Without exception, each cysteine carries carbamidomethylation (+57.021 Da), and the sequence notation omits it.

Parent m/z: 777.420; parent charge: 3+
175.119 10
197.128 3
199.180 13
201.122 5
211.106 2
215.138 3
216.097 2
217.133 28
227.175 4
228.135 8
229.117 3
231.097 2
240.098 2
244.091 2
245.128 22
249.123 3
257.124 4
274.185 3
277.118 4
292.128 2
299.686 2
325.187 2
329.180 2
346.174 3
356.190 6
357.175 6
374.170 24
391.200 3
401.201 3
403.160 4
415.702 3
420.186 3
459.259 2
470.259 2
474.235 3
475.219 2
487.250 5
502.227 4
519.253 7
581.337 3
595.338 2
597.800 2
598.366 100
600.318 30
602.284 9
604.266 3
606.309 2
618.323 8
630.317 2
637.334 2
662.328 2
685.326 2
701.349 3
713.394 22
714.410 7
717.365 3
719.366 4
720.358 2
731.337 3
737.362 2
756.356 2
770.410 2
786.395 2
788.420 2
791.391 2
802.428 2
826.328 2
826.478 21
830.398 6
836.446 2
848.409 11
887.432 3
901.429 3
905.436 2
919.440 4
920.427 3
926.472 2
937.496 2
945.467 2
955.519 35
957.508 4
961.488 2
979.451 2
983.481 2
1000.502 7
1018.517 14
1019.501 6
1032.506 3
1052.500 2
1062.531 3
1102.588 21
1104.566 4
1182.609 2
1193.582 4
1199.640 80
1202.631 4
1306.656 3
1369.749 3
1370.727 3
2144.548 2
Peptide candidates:
1. VQQYVTELGIPFEIDPNLVR (99%)
Modifications: none
Elemental formula: C107H168N26O32
Backbone bonds with an ion: 16 of 19
Protein match: Histidine--tRNA ligase (hisS, A0ABM5LZI4)
Position in protein: 239-258
Organism: Bacillus atrophaeus
Order not fixed by the main ion series: V1-Q2, P16-L18
Peak assignments:
  175.119 y1
  201.122 VT internal
  211.106 b2-NH3
  217.133 PF-CO internal
  228.135 b2
  229.117 ID internal
  231.097 TE internal
  245.128 PF internal
  249.123 FE-CO internal
  257.124 QQ internal
  274.185 y2
  277.118 FE internal
  292.128 QY internal
  299.686 y5++
  325.187 PNL internal
  356.190 b3
  374.170 PFE internal
  401.201 TELG internal
  420.186 QQY internal
  487.250 IPFE internal
  502.227 b4-NH3
  519.253 b4
  581.337 y5-NH3
  598.366 y5
  600.318 y10++
  602.284 PFEID internal
  618.323 b5
  701.349 b6-H2O
  713.394 y6
  719.366 b6
  826.478 y7
  830.398 b7-H2O
  848.409 b7
  937.496 y8-H2O
  955.519 y8
  961.488 b8
  1000.502 b9-H2O
  1018.517 b9
  1102.588 y9
  1182.609 y10-NH3
  1199.640 y10
  1369.749 y12

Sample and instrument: Organism: Bacillus atrophaeus ATCC 9372. Spore proteins briefly migrated on SDS-PAGE, excised as a single band, trypsin digested, and analysed by LC-MS/MS on a Q Exactive HF. Experimental condition: strain: ATCC 9372; material: spores; extract: SDS-PAGE single band, trypsin digest. Enzymatic digestion was performed using trypsin. Instrument used: Q Exactive HF.